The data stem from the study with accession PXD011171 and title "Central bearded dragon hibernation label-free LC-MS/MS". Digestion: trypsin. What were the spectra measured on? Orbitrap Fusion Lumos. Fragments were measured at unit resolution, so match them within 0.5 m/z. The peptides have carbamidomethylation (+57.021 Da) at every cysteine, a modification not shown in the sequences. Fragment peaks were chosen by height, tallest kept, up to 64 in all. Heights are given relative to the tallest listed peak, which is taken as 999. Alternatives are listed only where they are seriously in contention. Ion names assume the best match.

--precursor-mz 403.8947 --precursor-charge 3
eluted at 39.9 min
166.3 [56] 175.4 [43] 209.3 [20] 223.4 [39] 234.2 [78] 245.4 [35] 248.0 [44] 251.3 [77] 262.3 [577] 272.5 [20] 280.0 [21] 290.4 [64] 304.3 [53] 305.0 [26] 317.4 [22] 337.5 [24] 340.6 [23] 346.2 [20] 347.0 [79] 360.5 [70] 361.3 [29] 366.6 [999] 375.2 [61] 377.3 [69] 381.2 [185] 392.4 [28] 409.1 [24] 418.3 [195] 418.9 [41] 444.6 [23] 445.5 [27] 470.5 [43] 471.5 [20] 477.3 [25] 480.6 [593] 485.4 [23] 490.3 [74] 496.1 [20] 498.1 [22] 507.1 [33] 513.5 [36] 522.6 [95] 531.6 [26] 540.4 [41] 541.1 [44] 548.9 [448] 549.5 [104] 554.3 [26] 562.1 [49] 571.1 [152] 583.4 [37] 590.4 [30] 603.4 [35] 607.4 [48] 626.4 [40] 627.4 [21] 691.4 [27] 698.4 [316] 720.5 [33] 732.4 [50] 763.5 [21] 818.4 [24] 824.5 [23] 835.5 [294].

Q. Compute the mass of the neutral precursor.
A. In daltons, 1208.662, from (m/z − 1.00728) × 3.

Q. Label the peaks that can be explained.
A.
m/z 251.3: b2
m/z 262.3: y2
m/z 366.6: y9 3+ or y6 2+
m/z 377.3: y3
m/z 480.6: y8 2+
m/z 490.3: y4
m/z 548.9: y9 2+
m/z 603.4: y5
m/z 607.4: b5
m/z 720.5: b6
m/z 732.4: y6

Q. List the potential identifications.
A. IHAREILDSR (good, 95%)

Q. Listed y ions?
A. y2, y3, y4, y5, y6, y8 and y9.

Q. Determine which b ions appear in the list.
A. b2, b5 and b6.